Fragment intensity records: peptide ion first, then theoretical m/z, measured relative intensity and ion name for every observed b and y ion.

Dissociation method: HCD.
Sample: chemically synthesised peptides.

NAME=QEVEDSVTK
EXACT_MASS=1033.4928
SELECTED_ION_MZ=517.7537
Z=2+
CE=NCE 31
          No.            mz rel. int. (%)           ion
            1      147.1128          26.9            y1
            2      248.1605          53.9            y2
            3      258.1085          15.6            b2
            4      347.2289           8.0            y3
            5      357.1768           3.9            b3
            6      389.2031          13.9          y7^2
            7      434.2609          37.2            y4
            8      486.2195           0.6            b4
            9      549.2878          56.8            y5
           10      678.3304         100.0            y6
           11      777.3989          63.2            y7
           12      906.4415           8.3            y8

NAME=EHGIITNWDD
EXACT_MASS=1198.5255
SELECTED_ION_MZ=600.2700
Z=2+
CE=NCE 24
          No.            mz rel. int. (%)           ion
            1      134.0448          37.2            y1
            2      249.0717         100.0            y2
            3      267.1088          14.1            b2
            4      324.1302           8.3            b3
            5      435.1510          16.9            y3
            6      437.2143          27.0            b4
            7      476.2378          24.6          b8^2
            8      533.7513          39.1          b9^2
            9      549.1940           6.8            y4
           10      550.2984          76.5            b5
           11      650.2416          16.0            y5
           12      651.3461          29.4            b6
           13      765.3890          81.2            b7
           14      951.4683          66.0            b8
           15     1066.4952           6.6            b9

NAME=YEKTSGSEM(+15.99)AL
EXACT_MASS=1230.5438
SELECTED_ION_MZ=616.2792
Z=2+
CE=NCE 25
          No.            mz rel. int. (%)           ion
            1      132.1019          15.7            y1
            2      203.1390          53.7            y2
            3      293.1132          39.7            b2
            4      350.1744          19.3            y3
            5      421.2082           8.2            b3
            6      441.6956          11.8          b8^2
            7      470.2262           0.9          y9^2
            8      479.2170           4.3            y4
            9      515.2133         100.0          b9^2
           10      522.2559          12.2            b4
           11      534.7475           2.0         y10^2
           12      550.7319          63.6         b10^2
           13      566.2490           3.5            y5
           14      609.2878           9.8            b5
           15      623.2705           6.2            y6
           16      666.3093           7.8            b6
           17      710.3026           9.7            y7
           18      753.3414          10.9            b7
           19      811.3502          11.3            y8
           20      882.3840          32.6            b8
           21      939.4452          53.1            y9
           22     1029.4193          49.5            b9
           23     1068.4878          10.2           y10
           24     1100.4564          24.4           b10

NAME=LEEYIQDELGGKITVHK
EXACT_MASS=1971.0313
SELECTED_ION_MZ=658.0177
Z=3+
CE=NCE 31
          No.            mz rel. int. (%)           ion
            1      147.1128          14.8            y1
            2      243.1339         100.0            b2
            3      284.1717          29.9            y2
            4      372.1765          33.4            b3
            5      383.2401           4.7            y3
            6      476.8005           4.3          y9^2
            7      484.2878          13.0            y4
            8      535.2399          12.8            b4
            9      597.3719           5.6            y5
           10      598.8353          16.6         y11^2
           11      662.8646          44.8         y12^2
           12      719.4066          52.0         y13^2
           13      782.4883          11.7            y7
           14      800.9383          47.2         y14^2
           15      839.5098          38.4            y8
           16      865.4596          89.5         y15^2
           17      929.9809          26.5         y16^2
           18      952.5938          19.4            y9
           19     1081.6365           6.0           y10
           20     1196.6633          31.3           y11
           21     1324.7219          12.3           y12